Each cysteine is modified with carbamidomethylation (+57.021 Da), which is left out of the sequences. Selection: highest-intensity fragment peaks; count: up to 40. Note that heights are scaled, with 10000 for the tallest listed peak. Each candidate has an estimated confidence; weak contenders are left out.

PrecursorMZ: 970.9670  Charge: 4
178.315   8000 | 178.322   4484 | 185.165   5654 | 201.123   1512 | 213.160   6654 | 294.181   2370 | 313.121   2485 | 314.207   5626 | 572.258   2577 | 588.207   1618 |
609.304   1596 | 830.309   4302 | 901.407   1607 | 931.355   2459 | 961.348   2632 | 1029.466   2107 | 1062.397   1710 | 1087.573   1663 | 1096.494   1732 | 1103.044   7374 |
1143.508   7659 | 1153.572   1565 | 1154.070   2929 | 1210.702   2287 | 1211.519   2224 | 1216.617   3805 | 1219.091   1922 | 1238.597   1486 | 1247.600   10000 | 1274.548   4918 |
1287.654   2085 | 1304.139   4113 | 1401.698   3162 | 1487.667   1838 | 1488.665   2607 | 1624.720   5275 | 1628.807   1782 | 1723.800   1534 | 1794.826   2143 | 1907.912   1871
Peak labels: 185.165 a2; 201.123 int VT; 213.160 b2; 294.181 y2; 314.207 b3; 588.207 int PSGCGE; 609.304 y4; 901.407 b9; 1029.466 b10; 1096.494 y8; 1103.044 y18++; 1143.508 b11; 1153.572 y19++; 1154.070 y19++ isotope; 1211.519 y9; 1219.091 y20++; 1238.597 y21-H2O++; 1247.600 y21++; 1274.548 b12; 1304.139 y22++; 1487.667 y11; 1488.665 y11 isotope; 1624.720 y12; 1723.800 y13; 1794.826 y14; 1907.912 y15
Assignment: IVTPSGCGEQNMIGMTPTVIAVHYLDETEQWEKF
Confidence: confident
Modified residues: only the fixed ones | Precursor mass error: +6.0 ppm | Intensity explained: 67% | Bonds covered: 19 of 33 | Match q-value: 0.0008 | Protein match: Complement C3 (C3, P01024) | Location: 1004-1037 | Species: Homo sapiens | Precursor neutral mass: 3879.839 Da | Order taken from the database: I1-V2, P4-E9, P17-V19, Y24-L25, E27-Q30, W31-E32, K33-F34

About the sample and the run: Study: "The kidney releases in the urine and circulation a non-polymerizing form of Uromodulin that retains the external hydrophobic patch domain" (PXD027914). The specimen is from Homo sapiens. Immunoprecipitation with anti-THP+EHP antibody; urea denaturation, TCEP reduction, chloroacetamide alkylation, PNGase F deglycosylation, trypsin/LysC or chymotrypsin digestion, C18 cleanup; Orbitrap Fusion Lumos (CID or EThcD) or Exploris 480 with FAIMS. Experimental condition: method: Orbitrap Fusion Lumos, chymotrypsin digest, EThcD. Peptides were generated by digestion with chymotrypsin. Which fragmentation method? HCD.